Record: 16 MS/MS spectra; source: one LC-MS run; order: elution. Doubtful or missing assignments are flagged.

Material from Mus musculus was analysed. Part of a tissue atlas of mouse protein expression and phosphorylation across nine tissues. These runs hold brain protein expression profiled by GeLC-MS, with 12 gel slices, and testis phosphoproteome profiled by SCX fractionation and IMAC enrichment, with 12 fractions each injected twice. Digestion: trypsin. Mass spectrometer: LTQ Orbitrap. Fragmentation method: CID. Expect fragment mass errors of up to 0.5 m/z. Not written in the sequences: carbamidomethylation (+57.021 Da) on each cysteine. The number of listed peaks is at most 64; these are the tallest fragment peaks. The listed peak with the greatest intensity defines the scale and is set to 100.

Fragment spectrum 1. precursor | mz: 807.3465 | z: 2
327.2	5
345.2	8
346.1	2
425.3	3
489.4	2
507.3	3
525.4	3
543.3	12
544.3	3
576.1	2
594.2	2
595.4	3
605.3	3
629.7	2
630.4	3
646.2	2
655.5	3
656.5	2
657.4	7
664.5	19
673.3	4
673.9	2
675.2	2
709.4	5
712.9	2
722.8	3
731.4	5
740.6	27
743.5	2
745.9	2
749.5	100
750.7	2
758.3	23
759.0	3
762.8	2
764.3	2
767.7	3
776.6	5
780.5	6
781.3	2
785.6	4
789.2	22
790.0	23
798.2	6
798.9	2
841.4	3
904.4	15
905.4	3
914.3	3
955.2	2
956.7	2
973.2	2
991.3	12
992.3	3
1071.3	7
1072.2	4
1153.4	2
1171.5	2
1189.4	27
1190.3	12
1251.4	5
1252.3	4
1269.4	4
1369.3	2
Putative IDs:
#1 LGSS[Phospho]PTSSCNPTPTK 90%
#2 LGS[Phospho]SPTSSCNPTPTK 5%
Positional isomers that this scan does not fully resolve.
Annotation, taking the likeliest candidate:
y3: 345.2
b4: 425.3
y5: 543.3
y5 M+1: 544.3
b6-H2O: 605.3
y6: 657.4
y13-H3PO4++: 673.3
parent-H3PO4++: 758.3
y8: 904.4
y8 M+1: 905.4
y9: 991.3
y9 M+1: 992.3
b10: 1071.3
b10 M+1: 1072.2
y11: 1189.4
y11 M+1: 1190.3
b12-H2O: 1251.4
b12: 1269.4

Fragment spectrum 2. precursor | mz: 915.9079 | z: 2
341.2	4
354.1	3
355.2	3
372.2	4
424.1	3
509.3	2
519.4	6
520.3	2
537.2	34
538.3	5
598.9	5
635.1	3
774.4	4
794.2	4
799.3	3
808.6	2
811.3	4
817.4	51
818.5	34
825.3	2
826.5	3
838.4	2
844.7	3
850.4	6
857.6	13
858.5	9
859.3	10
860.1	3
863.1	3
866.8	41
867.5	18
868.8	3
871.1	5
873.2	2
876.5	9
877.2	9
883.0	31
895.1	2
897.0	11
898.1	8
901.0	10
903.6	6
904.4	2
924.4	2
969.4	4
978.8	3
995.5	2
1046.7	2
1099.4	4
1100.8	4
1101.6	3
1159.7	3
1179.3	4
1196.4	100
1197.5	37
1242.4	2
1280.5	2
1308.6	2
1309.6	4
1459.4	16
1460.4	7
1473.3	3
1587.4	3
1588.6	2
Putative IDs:
#1 LPENT[Phospho]PPCQQVDQPK 90%
Annotation:
y3-H2O: 354.1
y3: 372.2
b5-H3PO4: 537.2
b5-H3PO4 M+1: 538.3
y10++: 598.9
b5: 635.1
b7-H2O: 811.3
y14++: 859.3
parent-H3PO4++: 866.8
y10: 1196.4
y10 M+1: 1197.5
b12: 1459.4
b12 M+1: 1460.4

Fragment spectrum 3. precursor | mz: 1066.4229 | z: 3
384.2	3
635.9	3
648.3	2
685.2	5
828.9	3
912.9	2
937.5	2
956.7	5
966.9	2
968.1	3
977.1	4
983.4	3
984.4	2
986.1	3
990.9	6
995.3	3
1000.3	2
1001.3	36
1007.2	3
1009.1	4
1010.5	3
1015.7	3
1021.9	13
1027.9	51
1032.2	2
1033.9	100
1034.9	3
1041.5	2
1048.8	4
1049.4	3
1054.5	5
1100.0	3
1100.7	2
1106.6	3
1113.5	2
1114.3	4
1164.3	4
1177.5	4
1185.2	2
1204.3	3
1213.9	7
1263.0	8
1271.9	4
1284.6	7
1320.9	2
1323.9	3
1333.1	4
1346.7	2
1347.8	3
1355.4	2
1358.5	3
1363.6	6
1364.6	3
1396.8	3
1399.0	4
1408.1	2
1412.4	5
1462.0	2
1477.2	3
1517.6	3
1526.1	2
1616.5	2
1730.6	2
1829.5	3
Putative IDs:
#1 [Gln->pyro-Glu]-QSNASSDVEVEEKETNVS[Phospho]KEDT[Phospho]DQEEK 90%
Annotation:
b4: 384.2
y10-H3PO4++: 635.9
y5: 648.3
b10-NH3: 983.4
y16-H3PO4++: 986.1
b10: 1000.3
parent-H3PO4+++: 1033.9
b21++: 1185.2
y20++: 1263.0
b23++: 1333.1
b25-H3PO4++: 1412.4
b26-H3PO4++: 1477.2
b26++: 1526.1
b15: 1616.5
b16: 1730.6

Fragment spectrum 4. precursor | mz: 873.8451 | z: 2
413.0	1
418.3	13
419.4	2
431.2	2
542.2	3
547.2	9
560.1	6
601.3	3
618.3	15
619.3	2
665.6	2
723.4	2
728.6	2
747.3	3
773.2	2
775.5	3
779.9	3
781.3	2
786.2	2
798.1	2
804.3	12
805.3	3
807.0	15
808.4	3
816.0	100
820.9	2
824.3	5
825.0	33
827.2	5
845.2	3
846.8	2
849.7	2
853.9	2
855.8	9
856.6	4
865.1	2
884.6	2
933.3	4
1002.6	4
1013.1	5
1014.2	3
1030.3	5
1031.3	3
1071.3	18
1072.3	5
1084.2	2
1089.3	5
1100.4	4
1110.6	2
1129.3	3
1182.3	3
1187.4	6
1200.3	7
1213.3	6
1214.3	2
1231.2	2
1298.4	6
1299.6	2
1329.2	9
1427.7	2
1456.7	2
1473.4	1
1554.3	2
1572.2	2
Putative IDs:
#1 MGLEESS[Phospho]EGEAEGSVR 90%
#2 MGLEES[Phospho]SEGEAEGSVR 5%
Positional isomers that this scan does not fully resolve.
Annotation, taking the likeliest candidate:
y4: 418.3
y4 M+1: 419.4
b5-H2O: 542.2
y5: 547.2
b5: 560.1
y6-NH3: 601.3
y6: 618.3
y7: 747.3
y14++: 779.9
y8: 804.3
y8 M+1: 805.3
y15++: 808.4
parent-H3PO4++: 825.0
b8-H3PO4: 845.2
y9: 933.3
b10-H3PO4: 1031.3
y11-H3PO4: 1089.3
y10: 1100.4
b10: 1129.3
b11-H2O: 1182.3
y11: 1187.4
b11: 1200.3
y12-H2O: 1298.4
b12: 1329.2

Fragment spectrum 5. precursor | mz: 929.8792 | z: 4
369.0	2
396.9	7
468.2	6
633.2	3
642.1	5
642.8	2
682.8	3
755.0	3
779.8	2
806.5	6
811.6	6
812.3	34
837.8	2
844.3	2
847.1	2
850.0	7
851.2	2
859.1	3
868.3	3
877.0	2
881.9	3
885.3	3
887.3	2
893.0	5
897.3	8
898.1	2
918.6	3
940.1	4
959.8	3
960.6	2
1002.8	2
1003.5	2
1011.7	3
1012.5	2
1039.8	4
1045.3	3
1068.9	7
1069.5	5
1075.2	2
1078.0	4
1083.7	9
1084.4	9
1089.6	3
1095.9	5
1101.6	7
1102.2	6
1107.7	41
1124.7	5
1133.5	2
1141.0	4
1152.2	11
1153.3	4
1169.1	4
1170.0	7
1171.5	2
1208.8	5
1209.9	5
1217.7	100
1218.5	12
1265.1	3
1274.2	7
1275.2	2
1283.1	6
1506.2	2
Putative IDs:
#1 [Gln->pyro-Glu]-QADVADQQTTELPAENGETENQS[Phospho]PAS[Phospho]EEEKEAK 90%
#2 [Gln->pyro-Glu]-QADVADQQTTELPAENGET[Phospho]ENQS[Phospho]PASEEEKEAK 5%
Positional isomers that this scan does not fully resolve.
Annotation, taking the likeliest candidate:
b4: 396.9
y21+++: 812.3
y15++: 918.6
b9: 940.1
y17++: 1011.7
y18++: 1068.9
y28+++: 1083.7
y19-H3PO4++: 1084.4
y30-H3PO4+++ or y29+++: 1107.7
b11-H2O: 1152.2
b11-H2O M+1: 1153.3
y21++: 1217.7

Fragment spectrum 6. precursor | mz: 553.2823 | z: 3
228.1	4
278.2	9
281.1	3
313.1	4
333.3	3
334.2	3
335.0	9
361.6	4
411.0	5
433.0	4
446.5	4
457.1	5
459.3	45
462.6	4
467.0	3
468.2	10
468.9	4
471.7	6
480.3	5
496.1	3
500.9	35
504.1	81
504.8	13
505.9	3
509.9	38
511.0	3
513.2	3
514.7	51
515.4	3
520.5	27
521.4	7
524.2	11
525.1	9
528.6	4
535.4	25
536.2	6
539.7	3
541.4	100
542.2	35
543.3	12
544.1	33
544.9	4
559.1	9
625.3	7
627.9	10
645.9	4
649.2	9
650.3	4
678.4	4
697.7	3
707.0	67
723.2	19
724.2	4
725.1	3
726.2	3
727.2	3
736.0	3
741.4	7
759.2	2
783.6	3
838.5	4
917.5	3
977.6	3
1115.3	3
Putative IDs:
#1 VQGTGVT[Phospho]PPPTPLGTR 99%
Annotation:
b2: 228.1
y3: 333.3
b9++: 459.3
y9++: 468.2
parent-H3PO4+++: 520.5
b6-H2O: 524.2
y10++ or y11-H3PO4++: 559.1
b7-H3PO4: 625.3
y12-H2O++: 627.9
y14-H2O++: 707.0
b7: 723.2
b7 M+1: 724.2
y7: 741.4
y8: 838.5
b11: 1115.3

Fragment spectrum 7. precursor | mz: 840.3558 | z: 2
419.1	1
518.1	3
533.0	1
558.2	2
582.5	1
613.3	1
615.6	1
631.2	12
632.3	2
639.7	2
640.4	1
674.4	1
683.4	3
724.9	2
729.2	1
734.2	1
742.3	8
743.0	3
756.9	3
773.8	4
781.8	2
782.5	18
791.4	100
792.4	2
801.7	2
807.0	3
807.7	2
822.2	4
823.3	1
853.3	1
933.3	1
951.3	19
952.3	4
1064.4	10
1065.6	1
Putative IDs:
#1 S[Phospho]FSDVLPES[Phospho]PKSAR 90%
#2 S[Phospho]FSDVLPESPKS[Phospho]AR 5%
Positional isomers that this scan does not fully resolve.
Annotation, taking the likeliest candidate:
b4-H3PO4: 419.1
b5-H3PO4: 518.1
y5: 558.2
b6-H3PO4: 631.2
b6-H3PO4 M+1: 632.3
y12++: 683.4
y13++: 756.9
parent-H3PO4++: 791.4
y8-H3PO4: 853.3
y8: 951.3
y8 M+1: 952.3
y9: 1064.4

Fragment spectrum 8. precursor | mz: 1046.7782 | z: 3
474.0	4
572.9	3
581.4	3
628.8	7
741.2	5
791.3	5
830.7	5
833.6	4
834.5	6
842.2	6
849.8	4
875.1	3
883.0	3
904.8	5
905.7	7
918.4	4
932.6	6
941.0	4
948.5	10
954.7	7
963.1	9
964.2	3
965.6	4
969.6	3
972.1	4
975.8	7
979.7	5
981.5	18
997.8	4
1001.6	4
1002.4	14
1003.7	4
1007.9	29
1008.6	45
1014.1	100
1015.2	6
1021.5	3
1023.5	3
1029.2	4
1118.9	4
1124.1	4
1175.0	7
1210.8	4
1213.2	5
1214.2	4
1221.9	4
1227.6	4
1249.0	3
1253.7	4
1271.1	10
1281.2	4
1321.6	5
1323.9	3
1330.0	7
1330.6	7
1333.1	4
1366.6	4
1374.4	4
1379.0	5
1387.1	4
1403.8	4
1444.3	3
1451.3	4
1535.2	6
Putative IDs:
#1 GPLNSESSNQSLCS[Phospho]VGSLSDKEVET[Phospho]PEK 20%
#2 GPLNSESSNQSLCSVGSLS[Phospho]DKEVET[Phospho]PEK 15%
#3 GPLNSESSNQSLCS[Phospho]VGSLS[Phospho]DKEVETPEK 15%
#4 GPLNSESSNQSLCSVGS[Phospho]LSDKEVET[Phospho]PEK 10%
Positional isomers that this scan does not fully resolve.
Annotation, taking the likeliest candidate:
y11-H3PO4++: 628.8
y15++: 883.0
y16++: 963.1
b20-H3PO4++: 1001.6
parent-H3PO4+++: 1014.1
y8-H2O: 1021.5
y21++: 1227.6
y22++: 1271.1
y24++: 1379.0
y25-H3PO4++: 1387.1

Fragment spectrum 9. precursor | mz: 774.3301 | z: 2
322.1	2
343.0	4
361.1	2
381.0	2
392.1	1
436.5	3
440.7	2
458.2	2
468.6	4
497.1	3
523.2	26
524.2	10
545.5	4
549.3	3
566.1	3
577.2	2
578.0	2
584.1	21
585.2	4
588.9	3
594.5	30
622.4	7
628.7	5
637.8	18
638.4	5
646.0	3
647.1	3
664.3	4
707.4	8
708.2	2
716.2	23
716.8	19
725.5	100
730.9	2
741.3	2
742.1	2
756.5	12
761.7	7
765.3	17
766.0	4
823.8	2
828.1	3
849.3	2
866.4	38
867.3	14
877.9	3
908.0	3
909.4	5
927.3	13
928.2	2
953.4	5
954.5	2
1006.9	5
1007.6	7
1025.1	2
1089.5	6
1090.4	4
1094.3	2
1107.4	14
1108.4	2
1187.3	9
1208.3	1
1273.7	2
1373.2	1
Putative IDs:
#1 SGESPGS[Phospho]PFVSNFR 60%
#2 SGES[Phospho]PGSPFVSNFR 35%
Positional isomers that this scan does not fully resolve.
Annotation, taking the likeliest candidate:
y2: 322.1
b4-H2O: 343.0
b6-H2O: 497.1
y4: 523.2
y4 M+1: 524.2
b7-H3PO4: 584.1
b7-H3PO4 M+1: 585.2
y11-H3PO4++: 588.9
y10++: 594.5
y5: 622.4
y11++: 637.8
b7-H2O: 664.3
parent-H3PO4++: 725.5
y13++: 730.9
parent-H2O++: 765.3
b9-H3PO4: 828.1
y7: 866.4
y7 M+1: 867.3
b10-H3PO4: 927.3
b10-H3PO4 M+1: 928.2
y10-H3PO4: 1089.5
b11-H2O: 1094.3
y10: 1187.3

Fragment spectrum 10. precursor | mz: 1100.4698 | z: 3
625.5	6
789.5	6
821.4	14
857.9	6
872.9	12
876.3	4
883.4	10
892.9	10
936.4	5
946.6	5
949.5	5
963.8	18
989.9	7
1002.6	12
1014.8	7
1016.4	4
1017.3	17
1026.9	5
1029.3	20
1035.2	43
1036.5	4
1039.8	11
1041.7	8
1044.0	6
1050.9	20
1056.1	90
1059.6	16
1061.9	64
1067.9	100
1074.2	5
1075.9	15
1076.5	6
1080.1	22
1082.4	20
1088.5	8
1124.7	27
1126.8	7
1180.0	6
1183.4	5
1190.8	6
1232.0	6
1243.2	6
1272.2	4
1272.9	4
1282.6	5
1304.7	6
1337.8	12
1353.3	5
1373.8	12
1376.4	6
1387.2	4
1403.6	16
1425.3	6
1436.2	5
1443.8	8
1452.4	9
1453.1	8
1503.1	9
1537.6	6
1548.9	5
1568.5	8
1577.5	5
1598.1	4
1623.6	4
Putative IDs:
#1 FFTTGS[Phospho]DSESESSLS[Phospho]GEELVTKPVSGNYGK 25%
#2 FFTTGSDS[Phospho]ESESSLS[Phospho]GEELVTKPVSGNYGK 10%
#3 FFTTGSDSESESS[Phospho]LS[Phospho]GEELVTKPVSGNYGK 10%
#4 FFTT[Phospho]GSDSESESSLS[Phospho]GEELVTKPVSGNYGK 10%
Positional isomers that this scan does not fully resolve.
Annotation, taking the likeliest candidate:
y8: 821.4
y16++: 872.9
y9: 949.5
y28+++: 1002.6
y19++: 1016.4
b19-H3PO4++: 1026.9
parent-H3PO4+++: 1067.9
b19++ or y21-H3PO4++: 1075.9
y21++: 1124.7
y26-H3PO4++: 1353.3
y25++ or y13-H2O: 1373.8
y27-H3PO4++: 1403.6
y27++: 1452.4
y28++: 1503.1
b14-H2O: 1537.6
b28++: 1548.9

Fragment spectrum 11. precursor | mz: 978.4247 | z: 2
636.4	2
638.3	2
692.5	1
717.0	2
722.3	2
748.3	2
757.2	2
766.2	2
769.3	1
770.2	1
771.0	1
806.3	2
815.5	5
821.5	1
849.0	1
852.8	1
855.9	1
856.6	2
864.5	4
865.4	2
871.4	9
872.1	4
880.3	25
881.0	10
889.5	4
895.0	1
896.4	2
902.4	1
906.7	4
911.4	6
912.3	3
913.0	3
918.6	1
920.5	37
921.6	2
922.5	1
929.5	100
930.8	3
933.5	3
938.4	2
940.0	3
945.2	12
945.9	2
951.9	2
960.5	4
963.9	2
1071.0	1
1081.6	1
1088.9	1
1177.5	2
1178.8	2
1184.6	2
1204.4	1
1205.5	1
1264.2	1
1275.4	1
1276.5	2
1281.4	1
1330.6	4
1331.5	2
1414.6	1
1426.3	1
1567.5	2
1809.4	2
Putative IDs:
#1 LDVSS[Phospho]VAS[Phospho]DTERFELK 85%
#2 LDVS[Phospho]SVAS[Phospho]DTERFELK 10%
Positional isomers that this scan does not fully resolve.
Annotation, taking the likeliest candidate:
y12-H3PO4++: 722.3
b15-H3PO4++: 856.6
y14++: 864.5
parent-H3PO4++: 929.5
y10-H3PO4: 1177.5

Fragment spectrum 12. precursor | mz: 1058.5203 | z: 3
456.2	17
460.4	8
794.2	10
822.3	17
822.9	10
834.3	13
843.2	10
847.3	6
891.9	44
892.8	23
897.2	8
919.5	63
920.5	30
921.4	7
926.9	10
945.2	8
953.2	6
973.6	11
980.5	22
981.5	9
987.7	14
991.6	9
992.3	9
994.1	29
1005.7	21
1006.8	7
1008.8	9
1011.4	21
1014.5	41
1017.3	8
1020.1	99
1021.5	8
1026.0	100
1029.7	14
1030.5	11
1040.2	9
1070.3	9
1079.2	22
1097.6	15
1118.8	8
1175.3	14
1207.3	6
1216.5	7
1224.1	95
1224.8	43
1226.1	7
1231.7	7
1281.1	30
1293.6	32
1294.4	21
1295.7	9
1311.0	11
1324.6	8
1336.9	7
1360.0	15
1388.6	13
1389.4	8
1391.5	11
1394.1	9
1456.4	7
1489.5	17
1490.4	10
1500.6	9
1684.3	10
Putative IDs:
#1 LSGINEIPRPFS[Phospho]PPVTSNTS[Phospho]PPPTAPLAR 70%
#2 LSGINEIPRPFS[Phospho]PPVTSNT[Phospho]SPPPTAPLAR 25%
Positional isomers that this scan does not fully resolve.
Annotation, taking the likeliest candidate:
y4: 456.2
y9++: 460.4
b15-H3PO4++ or y16-H3PO4++: 794.2
y8: 822.3
y17++: 891.9
y24+++: 897.2
y9: 919.5
y9 M+1: 920.5
b18-H3PO4++: 945.2
b9: 980.5
b9 M+1: 981.5
b18++: 994.1
parent-H3PO4+++: 1026.0
b20-H3PO4++: 1079.2
y20++: 1097.6
y22-H3PO4++ or y21++: 1175.3
y22++: 1224.1
y23-H3PO4++: 1231.7
y23++: 1281.1
b12-H3PO4: 1293.6
b12-H3PO4 M+1: 1294.4
b25-H3PO4++: 1311.0
b24++: 1324.6
b25++: 1360.0
y13: 1388.6
y13 M+1: 1389.4
b12: 1391.5
y14: 1489.5
y14 M+1: 1490.4
b28++: 1500.6

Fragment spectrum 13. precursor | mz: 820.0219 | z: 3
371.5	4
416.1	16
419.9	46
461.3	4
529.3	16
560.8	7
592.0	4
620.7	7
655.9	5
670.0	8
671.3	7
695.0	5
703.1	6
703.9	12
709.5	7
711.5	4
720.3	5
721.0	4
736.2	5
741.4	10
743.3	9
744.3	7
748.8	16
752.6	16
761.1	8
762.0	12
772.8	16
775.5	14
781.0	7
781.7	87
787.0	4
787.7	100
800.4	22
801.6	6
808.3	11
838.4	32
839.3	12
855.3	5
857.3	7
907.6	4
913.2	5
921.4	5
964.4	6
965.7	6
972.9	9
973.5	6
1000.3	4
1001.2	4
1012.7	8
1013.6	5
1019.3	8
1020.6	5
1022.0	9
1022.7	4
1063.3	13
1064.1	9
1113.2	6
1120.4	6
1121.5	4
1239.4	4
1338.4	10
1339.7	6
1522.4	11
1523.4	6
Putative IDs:
#1 SFGS[Phospho]GTELGHWVTT[Phospho]PPDIPGSR 70%
#2 S[Phospho]FGSGTELGHWVTT[Phospho]PPDIPGSR 20%
#3 SFGSGT[Phospho]ELGHWVTT[Phospho]PPDIPGSR 5%
Positional isomers that this scan does not fully resolve.
Annotation, taking the likeliest candidate:
y4: 416.1
y8++: 419.9
y9-H3PO4++: 461.3
y5: 529.3
b12++: 670.0
b13++: 720.3
y7: 741.4
b14-H3PO4++: 762.0
parent-H3PO4+++: 787.7
y14++: 800.4
y8: 838.4
y8 M+1: 839.3
b18-H3PO4++: 972.9
y18++: 1000.3
y9: 1019.3
b18++: 1022.0
y20-H3PO4++: 1063.3
y10: 1120.4
b11: 1239.4
b12: 1338.4

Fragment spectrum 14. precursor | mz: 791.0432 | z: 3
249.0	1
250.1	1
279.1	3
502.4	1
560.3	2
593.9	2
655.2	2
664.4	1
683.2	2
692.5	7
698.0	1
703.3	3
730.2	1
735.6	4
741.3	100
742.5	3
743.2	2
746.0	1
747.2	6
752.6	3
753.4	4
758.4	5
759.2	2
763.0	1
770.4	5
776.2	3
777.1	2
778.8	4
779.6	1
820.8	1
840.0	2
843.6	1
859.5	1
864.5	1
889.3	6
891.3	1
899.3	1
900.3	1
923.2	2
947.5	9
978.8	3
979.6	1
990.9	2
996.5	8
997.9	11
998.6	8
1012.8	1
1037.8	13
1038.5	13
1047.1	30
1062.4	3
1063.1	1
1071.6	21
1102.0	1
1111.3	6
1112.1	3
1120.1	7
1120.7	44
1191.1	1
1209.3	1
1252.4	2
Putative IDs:
#1 KVFTPPPNS[Phospho]ASQAGDAETLTFI 45%
#2 KVFT[Phospho]PPPNSASQAGDAETLTFI 35%
#3 KVFTPPPNSAS[Phospho]QAGDAETLTFI 10%
Positional isomers that this scan does not fully resolve.
Annotation, taking the likeliest candidate:
y2: 279.1
b14-H3PO4++: 683.2
b13++: 703.3
b16-H3PO4++: 776.2
b17++: 889.3
b19-H3PO4++: 947.5
b19++: 996.5
b20-H3PO4++: 997.9
y10 or b20-H2O++: 1037.8
b20++: 1047.1
b21-H3PO4++: 1071.6
b21++: 1120.7

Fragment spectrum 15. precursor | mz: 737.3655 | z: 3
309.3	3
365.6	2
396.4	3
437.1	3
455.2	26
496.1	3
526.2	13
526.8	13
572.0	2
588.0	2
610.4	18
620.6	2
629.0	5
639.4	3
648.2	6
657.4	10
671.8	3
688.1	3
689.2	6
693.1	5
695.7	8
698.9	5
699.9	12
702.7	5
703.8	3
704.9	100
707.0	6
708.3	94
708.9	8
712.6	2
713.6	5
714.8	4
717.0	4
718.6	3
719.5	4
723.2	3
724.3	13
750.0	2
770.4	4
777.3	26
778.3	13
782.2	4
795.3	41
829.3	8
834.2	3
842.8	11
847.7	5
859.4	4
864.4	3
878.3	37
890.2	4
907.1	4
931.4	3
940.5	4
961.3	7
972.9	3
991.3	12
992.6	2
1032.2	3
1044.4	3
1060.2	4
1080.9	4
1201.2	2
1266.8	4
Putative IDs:
#1 GPGWVNLAPVS[Phospho]PGQLMAPGPGK 90%
Annotation:
y5: 455.2
y6: 526.2
y11++: 526.8
y12++: 610.4
y7: 657.4
b14-H3PO4++: 671.8
parent-H3PO4+++: 704.9
y14++: 708.3
b7: 724.3
y8: 770.4
b15++ or b8-H2O: 777.3
b8: 795.3
b17-H3PO4++: 829.3
b16++: 842.8
b17++: 878.3
b10 or y19-H2O++: 991.3

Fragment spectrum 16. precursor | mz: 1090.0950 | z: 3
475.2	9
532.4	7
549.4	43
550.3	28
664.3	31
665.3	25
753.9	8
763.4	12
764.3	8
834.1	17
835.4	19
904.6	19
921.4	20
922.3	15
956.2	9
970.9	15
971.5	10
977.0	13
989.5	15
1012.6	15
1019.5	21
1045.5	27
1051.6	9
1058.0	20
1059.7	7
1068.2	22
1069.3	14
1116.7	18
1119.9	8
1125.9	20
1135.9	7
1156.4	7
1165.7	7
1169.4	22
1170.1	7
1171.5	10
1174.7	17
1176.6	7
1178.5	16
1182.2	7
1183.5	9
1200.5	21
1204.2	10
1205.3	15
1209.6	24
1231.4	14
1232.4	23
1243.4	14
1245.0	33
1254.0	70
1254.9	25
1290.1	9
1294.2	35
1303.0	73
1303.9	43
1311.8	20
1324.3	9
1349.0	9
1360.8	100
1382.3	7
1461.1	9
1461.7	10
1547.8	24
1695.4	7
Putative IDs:
#1 S[Phospho]AVHYDEDSGSEEET[Phospho]LQYFSAVDPNYR 20%
#2 S[Phospho]AVHYDEDS[Phospho]GSEEETLQYFSAVDPNYR 20%
#3 S[Phospho]AVHYDEDSGS[Phospho]EEETLQYFSAVDPNYR 20%
#4 SAVHYDEDS[Phospho]GSEEET[Phospho]LQYFSAVDPNYR 10%
Positional isomers that this scan does not fully resolve.
Annotation, taking the likeliest candidate:
b4: 475.2
y4: 549.4
y5: 664.3
y6: 763.4
y7: 834.1
y8: 921.4
y8 M+1: 922.3
y15++: 956.2
b17++: 1019.5
b19++: 1174.7
y10: 1231.4
b22-H2O++: 1294.2
b22++: 1303.0
b23-H3PO4++: 1311.8
b23++: 1360.8
b26++: 1547.8